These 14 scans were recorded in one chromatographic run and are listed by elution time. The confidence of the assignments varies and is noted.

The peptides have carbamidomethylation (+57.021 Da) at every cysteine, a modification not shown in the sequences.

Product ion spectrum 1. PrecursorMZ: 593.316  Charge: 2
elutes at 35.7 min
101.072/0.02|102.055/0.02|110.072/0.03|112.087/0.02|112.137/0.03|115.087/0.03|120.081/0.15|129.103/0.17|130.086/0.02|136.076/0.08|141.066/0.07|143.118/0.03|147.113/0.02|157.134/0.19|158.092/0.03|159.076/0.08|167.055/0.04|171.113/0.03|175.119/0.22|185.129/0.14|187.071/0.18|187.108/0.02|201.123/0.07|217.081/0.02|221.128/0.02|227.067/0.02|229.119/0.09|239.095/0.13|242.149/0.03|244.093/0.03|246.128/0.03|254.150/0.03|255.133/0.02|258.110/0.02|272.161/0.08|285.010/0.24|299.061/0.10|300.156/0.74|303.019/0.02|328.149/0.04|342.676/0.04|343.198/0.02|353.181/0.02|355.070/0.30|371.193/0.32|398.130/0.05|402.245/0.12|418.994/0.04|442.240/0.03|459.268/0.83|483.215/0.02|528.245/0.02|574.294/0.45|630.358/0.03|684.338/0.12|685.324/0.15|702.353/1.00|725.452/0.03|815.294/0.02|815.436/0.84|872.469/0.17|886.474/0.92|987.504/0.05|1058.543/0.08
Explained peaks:
- 702.353: y7
- 886.474: y9
- 815.436: y8
- 459.268: y5
- 300.156: b3
- 574.294: y6
- 371.193: b4
- 175.119: y1
- 157.134: int IA-CO
- 187.071: b2
- 685.324: y7-NH3
- 185.129: int IA
- 402.245: y4
- 229.119: int DI
- 159.076: a2
- 272.161: a3
- 201.123: int DI-CO
- 158.092: y1-NH3
- 442.240: y5-NH3
- 242.149: int IQ
- 244.093: int QN[Deamidated]
- 171.113: int GL
- 143.118: int GL-CO
- 343.198: a4
- 112.087: imm R-NH3
- 353.181: b4-H2O
- 101.072: imm Q
Leading candidate: ADIAIQN[Deamidated]GGGLR
How sure: firm, 99%
Lower-ranked matches: n/a

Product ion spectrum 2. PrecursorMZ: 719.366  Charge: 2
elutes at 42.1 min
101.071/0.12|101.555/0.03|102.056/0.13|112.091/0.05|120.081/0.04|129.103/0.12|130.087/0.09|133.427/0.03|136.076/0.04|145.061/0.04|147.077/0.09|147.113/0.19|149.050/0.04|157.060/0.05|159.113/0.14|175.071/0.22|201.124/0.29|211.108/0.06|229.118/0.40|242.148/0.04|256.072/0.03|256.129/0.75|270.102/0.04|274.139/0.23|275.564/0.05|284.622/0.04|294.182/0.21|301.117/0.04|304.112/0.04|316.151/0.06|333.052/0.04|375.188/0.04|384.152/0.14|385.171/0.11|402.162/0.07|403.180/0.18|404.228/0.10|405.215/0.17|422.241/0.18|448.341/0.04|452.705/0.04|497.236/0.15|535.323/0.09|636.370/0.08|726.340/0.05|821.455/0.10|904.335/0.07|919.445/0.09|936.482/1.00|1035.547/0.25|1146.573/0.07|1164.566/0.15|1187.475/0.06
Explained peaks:
- 936.482: y8
- 256.129: b3-H2O
- 229.118: int VE
- 201.124: int VE-CO
- 1035.547: y9
- 274.139: b3
- 175.071: b2
- 294.182: y2
- 147.113: y1
- 422.241: y3
- 403.180: b4
- 405.215: y3-NH3
- 102.056: imm E
- 129.103: y1-H2O
- 101.071: imm Q
- 385.171: b4-H2O
- 821.455: y7
- 404.228: y3-H2O
- 535.323: y4
- 147.077: a2
- 919.445: y8-NH3
- 130.087: y1-NH3
- 636.370: y5
- 402.162: int N[Deamidated]GQT
- 1146.573: y10-H2O
- 316.151: int SVE
- 211.108: int VE-H2O
- 157.060: b2-H2O
- 242.148: int LQ
- 375.188: a4
- 120.081: imm F
Leading candidate: SSVEVN[Deamidated]GQTLQFK
How sure: firm, 99%
Lower-ranked matches: n/a

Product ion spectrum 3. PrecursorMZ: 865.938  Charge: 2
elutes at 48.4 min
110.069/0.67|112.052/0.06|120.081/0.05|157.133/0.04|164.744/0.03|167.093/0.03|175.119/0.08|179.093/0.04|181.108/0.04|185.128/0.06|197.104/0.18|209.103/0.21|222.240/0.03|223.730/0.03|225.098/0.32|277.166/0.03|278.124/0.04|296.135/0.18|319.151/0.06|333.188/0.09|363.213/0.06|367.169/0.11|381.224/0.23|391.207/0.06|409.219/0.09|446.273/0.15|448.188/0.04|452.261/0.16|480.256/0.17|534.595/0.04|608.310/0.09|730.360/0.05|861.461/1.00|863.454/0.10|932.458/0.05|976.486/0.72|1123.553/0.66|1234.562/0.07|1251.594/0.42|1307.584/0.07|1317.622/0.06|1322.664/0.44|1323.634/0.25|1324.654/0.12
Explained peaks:
- 861.461: y8
- 976.486: y9
- 110.069: imm H
- 1123.553: y10
- 1322.664: y12
- 225.098: int SH
- 381.224: a4
- 209.103: int HA
- 197.104: int SH-CO
- 296.135: int ASH
- 480.256: b5
- 452.261: a5
- 446.273: y4
- 367.169: int ASHA
- 608.310: b6
- 333.188: y3
- 409.219: b4
- 175.119: y1
- 185.128: b2
- 391.207: b4-H2O
- 120.081: imm F
- 730.360: y13++
- 181.108: int HA-CO
- 157.133: a2
- 278.124: int ASH-H2O
Leading candidate: IASHAQFN[Deamidated]GMNLLTGR
How sure: tentative, 50%
Lower-ranked matches: IASHAQFN[Deamidated]GMNILTGR (tentative, 50%)

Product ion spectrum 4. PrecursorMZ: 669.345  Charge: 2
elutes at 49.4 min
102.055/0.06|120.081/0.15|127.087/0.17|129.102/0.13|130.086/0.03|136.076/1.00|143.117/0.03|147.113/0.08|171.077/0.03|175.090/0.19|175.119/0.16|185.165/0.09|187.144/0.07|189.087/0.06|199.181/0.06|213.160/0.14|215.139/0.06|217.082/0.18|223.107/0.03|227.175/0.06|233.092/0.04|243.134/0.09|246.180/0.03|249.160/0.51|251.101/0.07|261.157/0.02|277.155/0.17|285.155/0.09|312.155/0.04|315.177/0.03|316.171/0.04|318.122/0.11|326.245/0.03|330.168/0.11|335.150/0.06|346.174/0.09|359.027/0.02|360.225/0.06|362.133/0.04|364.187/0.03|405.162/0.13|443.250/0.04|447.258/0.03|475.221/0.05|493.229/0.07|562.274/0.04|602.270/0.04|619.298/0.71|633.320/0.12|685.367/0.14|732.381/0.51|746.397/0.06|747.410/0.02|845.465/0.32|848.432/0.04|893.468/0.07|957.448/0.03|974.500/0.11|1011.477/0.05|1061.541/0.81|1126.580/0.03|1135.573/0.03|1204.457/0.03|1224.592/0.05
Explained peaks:
- 136.076: imm Y
- 1061.541: y9
- 619.298: y5
- 249.160: a2
- 732.381: y6
- 845.465: y7
- 217.082: int SE
- 277.155: b2
- 175.119: y1
- 318.122: y2-NH3
- 974.500: y8
- 330.168: int SEL
- 243.134: int EL
- 285.155: int IGN
- 346.174: b3-H2O
- 251.101: int YS
- 493.229: b4
- 227.175: int LI
- 102.055: imm E
- 199.181: int LI-CO
- 189.087: int SE-CO
- 335.150: y2
- 215.139: int EL-CO
- 475.221: b4-H2O
- 562.274: y4
- 443.250: int SELI
- 312.155: int SEL-H2O
- 233.092: int YS-H2O
- 602.270: y5-NH3
- 364.187: b3
- 223.107: int YS-CO
Leading candidate: LYSELIGNICR
How sure: good, 90%
Lower-ranked matches: n/a

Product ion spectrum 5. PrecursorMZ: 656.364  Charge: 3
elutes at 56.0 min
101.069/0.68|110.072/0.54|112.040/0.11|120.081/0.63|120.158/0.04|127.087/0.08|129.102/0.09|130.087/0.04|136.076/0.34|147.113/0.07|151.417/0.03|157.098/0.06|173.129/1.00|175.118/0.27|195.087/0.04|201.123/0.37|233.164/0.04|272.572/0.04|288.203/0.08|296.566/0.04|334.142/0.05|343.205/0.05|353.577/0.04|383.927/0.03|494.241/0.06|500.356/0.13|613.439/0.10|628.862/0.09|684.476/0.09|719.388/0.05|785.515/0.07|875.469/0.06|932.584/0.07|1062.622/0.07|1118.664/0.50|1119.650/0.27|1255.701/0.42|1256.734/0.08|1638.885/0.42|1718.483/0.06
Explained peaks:
- 173.129: a2
- 101.069: imm Q
- 120.081: imm F
- 110.072: imm H
- 1118.664: y10
- 1638.885: y16
- 1255.701: y11
- 201.123: b2
- 175.118: y1
- 500.356: y4
- 613.439: y5
- 684.476: y6
- 288.203: y2
- 785.515: y7
- 932.584: y8
- 875.469: y17-NH3++
- 719.388: y14-NH3++
- 195.087: int HG
Leading candidate: SLQPSAGAHGEFTALLVIR
How sure: firm, 99%
Lower-ranked matches: n/a

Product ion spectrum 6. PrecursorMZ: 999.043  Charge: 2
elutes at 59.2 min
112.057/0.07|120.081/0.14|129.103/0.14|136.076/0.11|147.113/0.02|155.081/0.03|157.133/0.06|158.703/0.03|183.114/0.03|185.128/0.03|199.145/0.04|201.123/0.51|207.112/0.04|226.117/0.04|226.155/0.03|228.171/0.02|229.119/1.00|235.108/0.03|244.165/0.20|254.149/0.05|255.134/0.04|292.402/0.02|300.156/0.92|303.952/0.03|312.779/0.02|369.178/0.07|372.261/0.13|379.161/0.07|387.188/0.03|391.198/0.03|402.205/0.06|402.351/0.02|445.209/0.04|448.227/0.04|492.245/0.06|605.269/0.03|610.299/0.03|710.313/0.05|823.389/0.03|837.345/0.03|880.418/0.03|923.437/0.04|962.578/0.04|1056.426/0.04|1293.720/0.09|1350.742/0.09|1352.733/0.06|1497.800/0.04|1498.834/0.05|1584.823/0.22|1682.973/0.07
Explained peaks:
- 229.119: b2
- 300.156: b3
- 201.123: a2
- 244.165: y2
- 129.103: y1-H2O
- 120.081: imm F
- 372.261: y3
- 136.076: imm Y
- 1293.720: y11
- 1350.742: y12
- 379.161: int YTN
- 157.133: int LA-CO
- 492.245: int TNYL
- 710.313: int PAYTNY
- 1497.800: y13
- 226.117: int GPA
- 207.112: int SF-CO
- 226.155: y2-H2O
- 185.128: int LA
- 155.081: int GP
- 391.198: int NYL
- 235.108: int SF
- 228.171: int VK
- 147.113: y1
Leading candidate: DLAISFGPAYTNYLVKPK
How sure: firm, 99%
Lower-ranked matches: n/a

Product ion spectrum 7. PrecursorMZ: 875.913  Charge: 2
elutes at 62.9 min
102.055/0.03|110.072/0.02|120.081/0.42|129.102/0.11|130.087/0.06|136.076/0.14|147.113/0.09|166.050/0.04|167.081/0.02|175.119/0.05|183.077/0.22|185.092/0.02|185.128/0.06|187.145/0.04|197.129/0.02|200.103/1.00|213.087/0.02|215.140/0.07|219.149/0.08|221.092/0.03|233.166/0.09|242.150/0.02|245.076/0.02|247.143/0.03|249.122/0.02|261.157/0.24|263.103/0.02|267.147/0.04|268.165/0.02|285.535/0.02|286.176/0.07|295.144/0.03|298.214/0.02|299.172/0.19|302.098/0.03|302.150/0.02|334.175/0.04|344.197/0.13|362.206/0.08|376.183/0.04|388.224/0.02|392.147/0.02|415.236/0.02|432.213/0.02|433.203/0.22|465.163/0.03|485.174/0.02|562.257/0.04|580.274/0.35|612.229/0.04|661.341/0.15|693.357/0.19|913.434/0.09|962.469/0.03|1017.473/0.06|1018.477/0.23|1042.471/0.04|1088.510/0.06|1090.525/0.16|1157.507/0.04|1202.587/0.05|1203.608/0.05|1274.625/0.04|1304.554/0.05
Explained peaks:
- 200.103: b2
- 120.081: imm F
- 580.274: y6
- 261.157: y3
- 183.077: b2-NH3
- 433.203: y5
- 693.357: y7
- 299.172: b3
- 136.076: imm Y
- 129.102: y1-H2O
- 913.434: y9
- 147.113: y1
- 219.149: int VF-CO
- 130.087: y1-NH3
- 1304.554: y12
- 1157.507: y11
- 376.183: y4
- 267.147: int FF-CO
- 334.175: int GYI
- 1042.471: y10
- 562.257: y6-H2O
- 465.163: int N[Deamidated]EGY
- 295.144: int FF
- 247.143: int VF
- 102.055: imm E
- 302.098: int N[Deamidated]EG
- 221.092: int GY
- 263.103: int FN[Deamidated]
- 392.147: int FN[Deamidated]E
- 245.076: int N[Deamidated]E
Leading candidate: AQVFFN[Deamidated]EGYIFGDGGK isolated at M+1
How sure: good, 90%
Lower-ranked matches: n/a

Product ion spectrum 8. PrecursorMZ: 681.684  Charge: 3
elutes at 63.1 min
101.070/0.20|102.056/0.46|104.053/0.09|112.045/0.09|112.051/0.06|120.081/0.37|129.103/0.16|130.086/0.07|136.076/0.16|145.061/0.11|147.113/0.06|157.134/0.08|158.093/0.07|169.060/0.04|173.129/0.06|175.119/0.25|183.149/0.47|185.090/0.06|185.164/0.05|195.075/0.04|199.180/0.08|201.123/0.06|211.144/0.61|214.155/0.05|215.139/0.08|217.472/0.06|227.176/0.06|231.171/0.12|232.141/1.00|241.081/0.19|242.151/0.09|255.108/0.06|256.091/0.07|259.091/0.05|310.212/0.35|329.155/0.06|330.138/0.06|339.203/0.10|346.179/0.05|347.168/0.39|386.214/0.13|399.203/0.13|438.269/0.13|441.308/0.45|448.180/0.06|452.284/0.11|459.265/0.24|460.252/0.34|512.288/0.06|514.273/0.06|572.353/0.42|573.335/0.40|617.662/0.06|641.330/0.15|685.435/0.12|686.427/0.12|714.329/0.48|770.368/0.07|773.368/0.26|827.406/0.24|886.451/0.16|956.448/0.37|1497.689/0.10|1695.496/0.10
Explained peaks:
- 232.141: y2
- 714.329: b7
- 102.056: imm E
- 573.335: y5
- 347.168: y3
- 120.081: imm F
- 956.448: b9
- 460.252: y4
- 175.119: y1
- 827.406: b8
- 101.070: imm Q
- 641.330: int PPGFIE
- 399.203: int PPGF
- 686.427: y6
- 104.053: imm M
- 158.093: y1-NH3
- 512.288: int PPGFI
- 329.155: y3-H2O
- 330.138: y3-NH3
Leading candidate: MPSPPGFIEEGSQIIIN[Deamidated]GR
How sure: good, 85%
Lower-ranked matches: n/a

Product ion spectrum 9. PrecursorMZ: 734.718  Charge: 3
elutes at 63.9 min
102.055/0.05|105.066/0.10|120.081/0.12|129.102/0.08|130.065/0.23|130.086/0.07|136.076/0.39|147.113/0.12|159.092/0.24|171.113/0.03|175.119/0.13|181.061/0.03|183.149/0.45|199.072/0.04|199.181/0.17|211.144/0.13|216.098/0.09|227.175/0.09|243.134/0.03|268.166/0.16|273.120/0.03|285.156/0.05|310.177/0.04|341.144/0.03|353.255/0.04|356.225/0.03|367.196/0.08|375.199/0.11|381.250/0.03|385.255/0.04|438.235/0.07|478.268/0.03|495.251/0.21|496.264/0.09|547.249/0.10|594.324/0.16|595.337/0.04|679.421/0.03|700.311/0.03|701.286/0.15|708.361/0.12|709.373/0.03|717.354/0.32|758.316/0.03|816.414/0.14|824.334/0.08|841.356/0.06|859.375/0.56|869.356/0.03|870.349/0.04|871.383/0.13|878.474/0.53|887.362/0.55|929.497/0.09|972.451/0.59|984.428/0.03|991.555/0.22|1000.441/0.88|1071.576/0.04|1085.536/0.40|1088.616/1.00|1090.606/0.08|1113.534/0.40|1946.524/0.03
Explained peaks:
- 136.076: imm Y
- 717.354: y7
- 199.181: a2
- 816.414: y8
- 175.119: y1
- 375.199: y3
- 547.249: y5
- 929.497: y9
- 227.175: b2
- 102.055: imm E
Leading candidate: IIELDPENNYALVGLGDAER isolated at M+1
How sure: fair, 65%
Lower-ranked matches: n/a

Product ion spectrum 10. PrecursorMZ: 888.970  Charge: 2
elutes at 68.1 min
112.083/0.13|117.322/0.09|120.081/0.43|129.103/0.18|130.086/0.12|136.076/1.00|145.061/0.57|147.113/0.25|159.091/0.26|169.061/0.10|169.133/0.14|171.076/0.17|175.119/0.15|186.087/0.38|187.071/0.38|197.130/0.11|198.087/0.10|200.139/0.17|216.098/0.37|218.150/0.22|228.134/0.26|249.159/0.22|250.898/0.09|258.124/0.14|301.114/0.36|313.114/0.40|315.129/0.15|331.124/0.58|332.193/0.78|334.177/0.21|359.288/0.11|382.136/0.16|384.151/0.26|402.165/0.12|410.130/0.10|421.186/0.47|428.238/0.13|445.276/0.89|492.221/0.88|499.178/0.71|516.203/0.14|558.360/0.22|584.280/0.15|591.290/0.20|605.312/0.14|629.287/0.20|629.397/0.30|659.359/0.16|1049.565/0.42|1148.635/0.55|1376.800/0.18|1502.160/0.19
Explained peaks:
- 136.076: imm Y
- 445.276: y4
- 492.221: int AYWA
- 332.193: y3
- 499.178: b6-NH3
- 331.124: b4
- 145.061: b2
- 1148.635: y10
- 421.186: int AYW
- 1049.565: y9
- 313.114: b4-H2O
- 187.071: int AD
- 186.087: int AN
- 216.098: b3
- 301.114: int DAN
- 629.397: y6
- 228.134: int NI
- 159.091: imm W
- 384.151: b5-H2O
- 147.113: y1
- 218.150: y2
- 558.360: y5
- 334.177: int VAY
- 629.287: b7
- 129.103: y1-H2O
- 200.139: y2-H2O
- 315.129: int GADA
- 258.124: int WA
- 516.203: b6
- 130.086: y1-NH3
- 402.165: b5
- 198.087: b3-H2O
Leading candidate: SGADANIVAYWAILNAK
How sure: firm, 99%
Lower-ranked matches: n/a

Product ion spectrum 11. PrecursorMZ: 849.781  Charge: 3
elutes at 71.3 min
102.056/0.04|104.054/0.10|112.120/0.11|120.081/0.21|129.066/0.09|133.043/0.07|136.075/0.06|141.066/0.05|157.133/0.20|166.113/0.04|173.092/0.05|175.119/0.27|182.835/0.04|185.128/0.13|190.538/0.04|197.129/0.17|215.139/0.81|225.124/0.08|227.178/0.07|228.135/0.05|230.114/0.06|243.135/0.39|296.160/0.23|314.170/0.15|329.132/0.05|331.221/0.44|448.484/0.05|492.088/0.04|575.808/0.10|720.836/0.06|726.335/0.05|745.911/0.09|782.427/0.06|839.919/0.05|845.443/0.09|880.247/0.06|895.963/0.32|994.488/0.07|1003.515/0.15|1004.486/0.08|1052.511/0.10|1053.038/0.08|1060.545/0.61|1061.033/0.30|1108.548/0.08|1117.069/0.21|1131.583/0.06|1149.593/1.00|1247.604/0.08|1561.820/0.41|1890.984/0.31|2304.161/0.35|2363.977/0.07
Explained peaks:
- 1149.593: y10
- 215.139: a2
- 1060.545: y19++
- 331.221: y2
- 1561.820: y14
- 243.135: b2
- 2304.161: y21
- 895.963: y16++
- 175.119: y1
- 296.160: b3-H2O
- 120.081: imm F
- 1117.069: y20++
- 157.133: int IA-CO
- 314.170: b3
- 1003.515: y18++
- 185.128: int IA
- 745.911: y13++
- 845.443: y15++
- 1247.604: y11-NH3
- 225.124: b2-H2O
- 1108.548: y20-NH3++
- 1131.583: y10-H2O
- 230.114: int TQ
- 228.135: int LN
- 102.056: a1
- 166.113: y2++
Leading candidate: EIALNNTTQALLDGLAFVSEDRR isolated at M+1
How sure: firm, 99%
Lower-ranked matches: n/a

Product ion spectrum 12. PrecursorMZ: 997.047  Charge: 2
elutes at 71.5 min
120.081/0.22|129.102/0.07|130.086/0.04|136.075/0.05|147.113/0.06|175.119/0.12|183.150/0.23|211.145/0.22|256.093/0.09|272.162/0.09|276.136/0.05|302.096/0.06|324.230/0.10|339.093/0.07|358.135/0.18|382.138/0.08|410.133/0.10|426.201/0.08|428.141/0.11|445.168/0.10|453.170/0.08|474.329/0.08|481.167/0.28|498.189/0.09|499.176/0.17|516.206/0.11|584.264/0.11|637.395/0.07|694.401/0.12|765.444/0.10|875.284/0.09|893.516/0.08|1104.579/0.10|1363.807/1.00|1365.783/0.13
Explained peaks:
- 1363.807: y12
- 183.150: int IP-CO
- 211.145: int IP
- 120.081: imm F
- 358.135: b4
- 499.176: b6-NH3
- 694.401: y6
- 516.206: b6
- 428.141: b5-NH3
- 765.444: y7
- 324.230: int IPI
- 445.168: b5
- 498.189: b6-H2O
- 272.162: int SAI
- 893.516: y8
- 474.329: y4
- 637.395: y5
- 129.102: y1-H2O
- 147.113: y1
- 136.075: imm Y
- 276.136: int FQ
- 130.086: y1-NH3
Leading candidate: AGNDSAIPILFQAGYLTIK isolated at M+1
How sure: firm, 99%
Lower-ranked matches: n/a

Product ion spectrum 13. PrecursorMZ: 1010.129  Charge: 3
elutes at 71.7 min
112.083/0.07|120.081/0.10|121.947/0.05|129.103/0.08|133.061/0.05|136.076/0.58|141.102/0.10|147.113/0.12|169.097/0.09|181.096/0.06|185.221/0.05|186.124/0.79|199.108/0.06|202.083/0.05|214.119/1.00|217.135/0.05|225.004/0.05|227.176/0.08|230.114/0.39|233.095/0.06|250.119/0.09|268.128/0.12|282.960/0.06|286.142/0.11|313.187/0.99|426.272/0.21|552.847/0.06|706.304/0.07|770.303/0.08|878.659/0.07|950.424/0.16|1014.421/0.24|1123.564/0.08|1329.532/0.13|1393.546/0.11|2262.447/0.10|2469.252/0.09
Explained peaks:
- 214.119: b2
- 313.187: b3
- 186.124: a2
- 136.076: imm Y
- 1014.421: y8
- 426.272: b4
- 950.424: y8-CH4SO
- 268.128: int PTS-H2O
- 147.113: y1
- 1393.546: y11
- 286.142: int PTS
- 120.081: imm F
- 129.103: y1-H2O
- 770.303: y6
- 227.176: int LI
- 706.304: y6-CH4SO
- 181.096: int PT-H2O
- 199.108: int PT
- 202.083: int SN
Leading candidate: NVVLIDSMPTSLSNYYDTPFTEM[Oxidation]MDK isolated at M+1
How sure: tentative, 60%
Lower-ranked matches: NVVLIDSMPTSLSNYYDTPFTEMM[Oxidation]DK isolated at M+1 (speculative, 30%)

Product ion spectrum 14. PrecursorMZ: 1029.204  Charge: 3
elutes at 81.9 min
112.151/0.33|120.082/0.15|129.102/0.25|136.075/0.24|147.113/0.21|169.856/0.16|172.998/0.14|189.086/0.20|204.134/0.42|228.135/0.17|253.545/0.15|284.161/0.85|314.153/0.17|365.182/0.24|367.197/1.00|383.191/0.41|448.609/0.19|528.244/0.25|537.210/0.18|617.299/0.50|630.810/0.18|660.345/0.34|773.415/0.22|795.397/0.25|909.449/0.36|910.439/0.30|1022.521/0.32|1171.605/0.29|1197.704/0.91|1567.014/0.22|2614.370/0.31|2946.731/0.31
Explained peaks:
- 367.197: y3
- 284.161: y5++
- 204.134: y2
- 909.449: y8
- 1022.521: y9
- 795.397: y7
- 129.102: y1-H2O
- 136.075: imm Y
- 147.113: y1
- 189.086: b2
- 120.082: imm F
Leading candidate: STILNM[Oxidation]IGLIDTPTEGELFINNNSIYGK isolated at M+2
How sure: tentative, 60%
Lower-ranked matches: STILNMIGLIDTP[Oxidation]TEGELFINNNSIYGK isolated at M+2 (speculative, 25%)

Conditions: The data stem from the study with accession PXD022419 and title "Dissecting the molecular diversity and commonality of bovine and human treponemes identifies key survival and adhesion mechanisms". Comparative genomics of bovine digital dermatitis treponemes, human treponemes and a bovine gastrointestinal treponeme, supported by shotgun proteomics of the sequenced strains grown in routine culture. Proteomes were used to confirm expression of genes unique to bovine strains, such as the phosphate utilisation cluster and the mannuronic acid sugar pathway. Experimental condition: organism: Treponema pedis; material: cell pellet. The proteins were cleaved with trypsin. Acquisition instrument: Q Exactive.